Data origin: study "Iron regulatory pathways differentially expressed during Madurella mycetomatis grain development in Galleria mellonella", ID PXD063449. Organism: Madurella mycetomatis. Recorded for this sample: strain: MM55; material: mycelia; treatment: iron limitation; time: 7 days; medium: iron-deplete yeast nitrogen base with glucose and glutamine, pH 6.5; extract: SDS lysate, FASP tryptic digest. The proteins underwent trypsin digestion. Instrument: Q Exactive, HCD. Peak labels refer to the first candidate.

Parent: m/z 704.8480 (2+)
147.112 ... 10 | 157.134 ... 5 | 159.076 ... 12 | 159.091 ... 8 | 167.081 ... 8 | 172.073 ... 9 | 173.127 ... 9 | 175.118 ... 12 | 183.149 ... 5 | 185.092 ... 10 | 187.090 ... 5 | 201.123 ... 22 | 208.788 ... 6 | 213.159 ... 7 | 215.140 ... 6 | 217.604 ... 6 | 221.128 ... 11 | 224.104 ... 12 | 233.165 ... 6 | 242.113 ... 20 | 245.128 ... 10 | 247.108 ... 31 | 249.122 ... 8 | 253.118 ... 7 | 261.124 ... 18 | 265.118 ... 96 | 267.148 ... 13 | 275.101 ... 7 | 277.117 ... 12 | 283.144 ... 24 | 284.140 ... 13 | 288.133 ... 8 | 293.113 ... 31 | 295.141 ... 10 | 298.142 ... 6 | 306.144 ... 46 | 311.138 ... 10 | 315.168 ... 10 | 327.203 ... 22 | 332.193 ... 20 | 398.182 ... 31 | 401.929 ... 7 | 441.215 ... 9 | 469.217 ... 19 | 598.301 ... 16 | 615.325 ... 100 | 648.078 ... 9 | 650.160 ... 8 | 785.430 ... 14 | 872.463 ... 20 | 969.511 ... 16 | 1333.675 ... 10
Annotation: 147.11: y1; 159.09: immonium W; 167.08: internal-PS-18; 185.09: internal-PS; 201.12: y2-17; 224.10: internal-PSG-18; 242.11: internal-PSG; 245.13: internal-FP; 265.12: a2; 275.10: b2-18; 283.14: internal-YF-28; 284.14: internal-PW; 293.11: b2; 311.14: internal-YF; 315.17: y3-17; 332.19: y3; 398.18: internal-PWN; 469.22: internal-PWNA; 598.30: y5-17; 615.33: y5; 785.43: y7; 872.46: y8; 969.51: y9
Leading candidate: EYFPSGIPWNAK
Reliability: confident
PTMs: none; Elemental formula: C68H93N15O18; Error: -0.6 ppm; Explained intensity: 62%; Observed mass: 1407.681 Da